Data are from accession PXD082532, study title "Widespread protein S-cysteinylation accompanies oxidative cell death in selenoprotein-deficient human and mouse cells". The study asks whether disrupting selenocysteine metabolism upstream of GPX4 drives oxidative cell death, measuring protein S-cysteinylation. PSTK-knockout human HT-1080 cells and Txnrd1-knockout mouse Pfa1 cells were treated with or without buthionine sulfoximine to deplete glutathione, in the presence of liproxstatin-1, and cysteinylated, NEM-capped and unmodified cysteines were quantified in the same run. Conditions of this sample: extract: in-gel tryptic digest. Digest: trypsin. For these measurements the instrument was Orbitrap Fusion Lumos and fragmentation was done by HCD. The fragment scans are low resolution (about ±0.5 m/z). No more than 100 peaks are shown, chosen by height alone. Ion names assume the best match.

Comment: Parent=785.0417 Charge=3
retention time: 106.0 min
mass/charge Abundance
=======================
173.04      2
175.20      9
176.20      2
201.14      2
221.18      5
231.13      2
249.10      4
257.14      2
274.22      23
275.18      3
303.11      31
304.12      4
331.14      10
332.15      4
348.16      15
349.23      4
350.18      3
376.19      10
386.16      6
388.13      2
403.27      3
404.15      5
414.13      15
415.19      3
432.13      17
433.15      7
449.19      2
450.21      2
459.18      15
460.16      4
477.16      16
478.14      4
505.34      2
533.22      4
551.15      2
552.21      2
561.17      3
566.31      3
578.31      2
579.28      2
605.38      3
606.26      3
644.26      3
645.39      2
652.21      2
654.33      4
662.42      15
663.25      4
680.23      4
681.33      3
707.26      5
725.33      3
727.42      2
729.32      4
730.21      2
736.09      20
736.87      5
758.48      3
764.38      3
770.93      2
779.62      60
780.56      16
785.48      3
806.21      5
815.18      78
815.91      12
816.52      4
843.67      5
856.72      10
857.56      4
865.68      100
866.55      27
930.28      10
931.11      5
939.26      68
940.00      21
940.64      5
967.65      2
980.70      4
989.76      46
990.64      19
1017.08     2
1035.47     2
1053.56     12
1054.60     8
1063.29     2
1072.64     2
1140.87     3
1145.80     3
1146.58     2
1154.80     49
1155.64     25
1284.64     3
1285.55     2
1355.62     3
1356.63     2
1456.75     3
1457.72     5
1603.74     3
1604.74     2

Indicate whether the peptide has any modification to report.
Yes, N-ethylmaleimide on C1.

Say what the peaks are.
175.20: y1 +R
274.22: y2 +V
403.27: y3 +E
566.31: y4 +Y
729.32: y5 +Y
1053.56: y8 +PNL
605.38: y9^2 +R
662.42: y10^2 +N
736.09: y11^2 +F
779.62: y12^2 +S
815.18: y13^2 +A
865.68: y14^2 +T
939.26: y15^2 +F
989.76: y16^2 +T
1063.29: y17^2 +F
376.19: b2 +C[+125.0477]F
477.16: b3 +T
725.33: b5 +FT
257.14: y2-NH3
856.72: y14-H2O^2
930.28: y15-H2O^2
459.18: b3-H2O
606.26: b4-H2O
707.26: b5-H2O
201.14: a1
348.16: a2
449.19: a3
460.16: b3-H2O+i
478.14: b3+i
730.21: y5+i
1054.60: y8+i

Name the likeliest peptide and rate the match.
C[+125.0477]FTFTASFNRPNLYYEVR - 0.99

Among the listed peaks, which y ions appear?
y1, y2, y3, y4, y5, y8, y9, y10, y11, y12, y13, y14, y15, y16 and y17.

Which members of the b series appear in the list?
b2, b3 and b5.